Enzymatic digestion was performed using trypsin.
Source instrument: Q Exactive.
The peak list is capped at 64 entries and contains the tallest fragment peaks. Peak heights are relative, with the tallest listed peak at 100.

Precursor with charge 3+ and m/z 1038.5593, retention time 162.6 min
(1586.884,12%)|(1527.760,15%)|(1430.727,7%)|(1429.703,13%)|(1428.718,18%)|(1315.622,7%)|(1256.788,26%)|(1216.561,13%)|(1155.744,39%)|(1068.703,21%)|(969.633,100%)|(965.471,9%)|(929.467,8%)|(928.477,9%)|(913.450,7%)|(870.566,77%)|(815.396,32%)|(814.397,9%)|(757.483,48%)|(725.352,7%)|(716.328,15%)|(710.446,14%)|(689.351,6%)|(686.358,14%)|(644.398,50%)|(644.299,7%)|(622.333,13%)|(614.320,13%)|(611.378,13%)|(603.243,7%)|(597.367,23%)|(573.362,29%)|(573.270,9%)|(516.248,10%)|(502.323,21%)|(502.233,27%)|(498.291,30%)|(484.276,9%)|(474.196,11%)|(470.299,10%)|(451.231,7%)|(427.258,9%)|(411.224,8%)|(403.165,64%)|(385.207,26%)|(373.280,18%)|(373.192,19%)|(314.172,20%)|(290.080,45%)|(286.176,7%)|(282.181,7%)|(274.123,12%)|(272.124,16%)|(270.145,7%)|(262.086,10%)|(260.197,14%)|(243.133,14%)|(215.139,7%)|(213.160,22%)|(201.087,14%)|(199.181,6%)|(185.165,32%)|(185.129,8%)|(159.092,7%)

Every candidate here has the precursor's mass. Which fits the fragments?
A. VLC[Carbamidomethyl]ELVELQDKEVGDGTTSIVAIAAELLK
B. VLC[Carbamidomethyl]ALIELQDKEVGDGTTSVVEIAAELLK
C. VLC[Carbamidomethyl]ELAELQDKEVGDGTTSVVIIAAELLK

C fits best. b and y ions with a match: 9 for A, 8 for B and 20 for C.

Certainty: 98%
Matched peaks: internal-LA at 185.129; a2 at 185.165; internal-AE at 201.087; b2 at 213.160; internal-EL-CO at 215.139; internal-EL at 243.133; y2 at 260.197; internal-C[Carbamidomethyl]E-CO at 262.086; internal-VGD at 272.124; internal-LC[Carbamidomethyl] at 274.123; internal-SVV at 286.176; internal-C[Carbamidomethyl]E at 290.080; internal-ELA at 314.172; b3 at 373.192; y3 at 373.280; internal-IAAE at 385.207; internal-LC[Carbamidomethyl]E at 403.165; internal-LAEL at 427.258; b4 at 502.233; y4 at 502.323; internal-LC[Carbamidomethyl]EL at 516.248; y5 at 573.362; y6 at 644.398; b6 at 686.358; y7 at 757.483; b7 at 815.396; y8 at 870.566; b8 at 928.477; y9 at 969.633; y10 at 1068.703; y11 at 1155.744; y12 at 1256.788; b12 at 1428.718; b13 at 1527.760; y16 at 1586.884